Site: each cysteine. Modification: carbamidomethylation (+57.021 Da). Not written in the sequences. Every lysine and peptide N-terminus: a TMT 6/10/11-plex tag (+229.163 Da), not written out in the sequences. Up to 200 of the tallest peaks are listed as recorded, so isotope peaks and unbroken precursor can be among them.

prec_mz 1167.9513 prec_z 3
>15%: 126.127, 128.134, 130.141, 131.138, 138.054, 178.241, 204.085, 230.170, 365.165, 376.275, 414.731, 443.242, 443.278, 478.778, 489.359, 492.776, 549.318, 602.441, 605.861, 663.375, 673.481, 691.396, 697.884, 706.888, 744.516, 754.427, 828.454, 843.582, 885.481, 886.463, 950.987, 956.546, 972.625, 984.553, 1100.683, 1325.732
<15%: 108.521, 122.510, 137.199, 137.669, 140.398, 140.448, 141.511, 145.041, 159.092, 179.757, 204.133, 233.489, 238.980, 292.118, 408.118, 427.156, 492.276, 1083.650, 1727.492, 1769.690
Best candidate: NVTFHGVLLDSLMDEGGNSWQEVAALLK [very high]
Modifications: only the fixed ones | Calculated mass: 3500.8379 Da | Precursor error: -1.7 ppm | Share of listed intensity explained: 81% | Bonds covered: 19 of 27 | Precursor neutral mass: 3500.832 Da | Order not shown by the fragments: N1-V2, T3-F4, L12-D14, G16-W20
Interpreted peaks:
m/z 126.127: tag reporter
m/z 128.134: tag reporter
m/z 130.141: tag reporter
m/z 131.138: tag reporter
m/z 159.092: immonium W
m/z 230.170: intact tag
m/z 376.275: y(1)
m/z 414.731: b(5)++
m/z 443.242: b(6)++
m/z 443.278: b(2)
m/z 489.359: y(2)
m/z 492.776: b(7)++
m/z 549.318: b(8)++
m/z 602.441: y(3)
m/z 605.861: b(9)++
m/z 663.375: b(10)++
m/z 673.481: y(4)
m/z 691.396: b(4)
m/z 697.884: b(11)-H2O++
m/z 706.888: b(11)++
m/z 744.516: y(5)
m/z 754.427: b(12)-H2O++
m/z 828.454: b(5)
m/z 843.582: y(6)
m/z 885.481: b(6)
m/z 886.463: b(14)++
m/z 950.987: b(15)++
m/z 956.546: a(7)
m/z 972.625: y(7)
m/z 984.553: b(7)
m/z 1083.650: y(8)-NH3
m/z 1100.683: y(8)
m/z 1325.732: b(10)

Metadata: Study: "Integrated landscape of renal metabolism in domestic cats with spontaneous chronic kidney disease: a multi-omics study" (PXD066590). The sample was prepared from Felis catus. The proteins had been digested by trypsin. The mass spectrometer was Orbitrap Fusion Lumos.